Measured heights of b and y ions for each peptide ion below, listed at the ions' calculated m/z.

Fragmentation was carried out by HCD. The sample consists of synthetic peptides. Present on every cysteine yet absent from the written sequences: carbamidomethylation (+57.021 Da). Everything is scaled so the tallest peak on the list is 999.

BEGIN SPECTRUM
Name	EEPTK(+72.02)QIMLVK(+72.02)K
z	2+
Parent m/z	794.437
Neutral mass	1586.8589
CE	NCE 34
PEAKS
1329.781	170 (y10)
1232.728	142 (y9)
1131.681	256 (y8)
931.565	288 (y7)
803.506	333 (y6)
690.422	351 (y5)
665.394	611 (y10 2+)
657.309	26 (b5)
616.868	33 (y9 2+)
566.344	26 (y8 2+)
559.381	254 (y4)
446.297	346 (y3)
356.145	37 (b3)
347.229	999 (y2)
259.092	129 (b2)
147.113	286 (y1)
END SPECTRUM

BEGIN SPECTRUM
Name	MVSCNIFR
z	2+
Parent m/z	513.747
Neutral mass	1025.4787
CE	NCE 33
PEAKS
895.445	193 (y7)
796.377	999 (y6)
709.345	102 (y5)
549.314	95 (y4)
435.271	34 (y3)
398.692	4 (y6 2+)
355.176	8 (y5 2+)
322.187	57 (y2)
318.148	15 (b3)
231.116	112 (b2)
175.119	208 (y1)
END SPECTRUM

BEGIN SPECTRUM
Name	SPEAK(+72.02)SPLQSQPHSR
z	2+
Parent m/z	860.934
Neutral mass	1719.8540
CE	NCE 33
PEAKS
1546.750	8 (b14)
1536.776	67 (y13)
1459.718	9 (b13)
1407.734	157 (y12)
1336.697	269 (y11)
1225.606	7 (b11)
1136.581	816 (y10)
1049.549	999 (y9)
1010.515	15 (b9)
952.496	49 (y8)
882.457	11 (b8)
839.412	122 (y7)
817.418	98 (y14 2+)
769.373	43 (b7)
711.353	178 (y6)
704.371	8 (y12 2+)
672.320	83 (b6)
668.852	12 (y11 2+)
624.321	60 (y5)
585.288	160 (b5)
568.794	24 (y10 2+)
549.277	8 (b10 2+)
525.278	43 (y9 2+)
496.263	386 (y4)
399.210	27 (y3)
385.172	167 (b4)
314.135	257 (b3)
262.151	59 (y2)
185.092	144 (b2)
175.119	66 (y1)
END SPECTRUM

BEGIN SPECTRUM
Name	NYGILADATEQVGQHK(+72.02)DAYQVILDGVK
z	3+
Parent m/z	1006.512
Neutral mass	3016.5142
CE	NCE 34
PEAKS
1742.907	91 (y15)
1557.827	89 (y13)
1420.768	64 (y12)
1285.658	57 (y23 2+)
1229.116	57 (y22 2+)
1220.652	100 (y11)
1193.598	49 (y21 2+)
1176.553	22 (b11)
1136.084	42 (y20 2+)
1105.625	75 (y10)
1050.042	18 (y18 2+)
1048.495	13 (b10)
1034.588	48 (y9)
985.521	28 (y17 2+)
921.491	43 (y16 2+)
871.957	29 (y15 2+)
871.525	44 (y8)
799.384	19 (b15 2+)
779.417	28 (y13 2+)
743.466	70 (y7)
644.398	151 (y6)
632.340	18 (b6)
561.303	23 (b5)
531.314	229 (y5)
448.219	131 (b4)
418.230	164 (y4)
335.135	886 (b3)
303.203	337 (y3)
278.114	999 (b2)
246.181	30 (y2)
147.113	146 (y1)
END SPECTRUM

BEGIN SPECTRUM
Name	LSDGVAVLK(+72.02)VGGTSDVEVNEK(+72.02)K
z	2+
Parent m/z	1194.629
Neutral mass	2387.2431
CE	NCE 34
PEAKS
1746.912	235 (y15)
1633.828	344 (y14)
1433.712	555 (y13)
1334.643	999 (y12)
1277.622	175 (y11)
1220.600	91 (y10)
1119.553	158 (y9)
1032.521	85 (y8)
955.546	70 (b9)
917.494	237 (y7)
818.425	360 (y6)
755.430	115 (b8)
689.383	357 (y5)
642.346	287 (b7)
590.314	553 (y4)
543.277	373 (b6)
476.271	133 (y3)
472.240	172 (b5)
373.172	143 (b4)
347.229	379 (y2)
316.150	65 (b3)
201.123	92 (b2)
147.113	100 (y1)
END SPECTRUM

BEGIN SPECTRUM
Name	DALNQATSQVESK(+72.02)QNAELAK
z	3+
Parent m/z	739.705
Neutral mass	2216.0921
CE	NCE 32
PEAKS
1604.813	57 (y14)
1503.765	81 (y13)
1444.691	9 (b13)
1416.733	16 (y12)
1288.674	183 (y11)
1189.606	940 (y10)
1157.543	31 (b11)
1060.563	947 (y9)
1028.501	175 (b10)
973.531	331 (y8)
929.432	95 (b9)
902.458	55 (y16 2+)
801.374	107 (b8)
773.415	999 (y7)
722.849	20 (b13 2+)
714.342	186 (b7)
708.870	45 (y12 2+)
645.357	982 (y6)
644.841	17 (y11 2+)
613.294	311 (b6)
542.257	330 (b5)
531.314	517 (y5)
530.785	177 (y9 2+)
487.269	208 (y8 2+)
460.277	318 (y4)
414.198	128 (b4)
331.234	302 (y3)
300.155	424 (b3)
218.150	699 (y2)
187.071	697 (b2)
147.113	723 (y1)
END SPECTRUM